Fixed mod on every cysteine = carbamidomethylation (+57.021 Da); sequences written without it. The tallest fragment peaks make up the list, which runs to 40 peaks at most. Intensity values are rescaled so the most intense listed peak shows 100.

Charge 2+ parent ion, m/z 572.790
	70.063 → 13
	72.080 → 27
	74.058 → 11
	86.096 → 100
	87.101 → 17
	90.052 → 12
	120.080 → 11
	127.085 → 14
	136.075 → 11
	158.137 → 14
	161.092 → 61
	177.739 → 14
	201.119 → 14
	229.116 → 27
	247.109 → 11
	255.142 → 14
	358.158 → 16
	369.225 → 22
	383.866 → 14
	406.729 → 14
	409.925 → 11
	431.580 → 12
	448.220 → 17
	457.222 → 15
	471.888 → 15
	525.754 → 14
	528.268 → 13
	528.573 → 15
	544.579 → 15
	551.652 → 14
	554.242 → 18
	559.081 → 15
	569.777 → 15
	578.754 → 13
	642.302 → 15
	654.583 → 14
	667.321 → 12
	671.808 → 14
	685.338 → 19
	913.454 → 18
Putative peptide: EDLVDIIDAAA, high
Calculated monoisotopic mass: 1143.5659 Da
Explained intensity: 39%
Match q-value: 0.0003
Neutral mass: 1143.565 Da
Stretches of unproven order: E1-L3, D5-I6, I7-D8
Peak annotations: {"y2": 161.092, "b3": 358.158, "b4": 457.222, "b6": 685.338, "b8": 913.454, "b5-18": 554.242, "b6-18": 667.321, "V immonium": 72.080, "L/I immonium": 86.096}

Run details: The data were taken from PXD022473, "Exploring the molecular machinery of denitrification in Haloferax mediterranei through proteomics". The sample material stems from Haloferax mediterranei ATCC 33500. Conditions of this sample: strain: R-4 (ATCC 33500); material: membrane fraction (detergent micelles); genotype: wild type; treatment: anaerobic with 50 mM nitrate (denitrifying); time: 6 days anaerobic incubation; medium: 20% salt water with 0.5% yeast extract; extract: Triton X-100 solubilised membrane proteins; method: reversed-phase peptide LC, positive ESI QTOF, Auto MS/MS. Digestion protease: trypsin. Which fragmentation method? CID.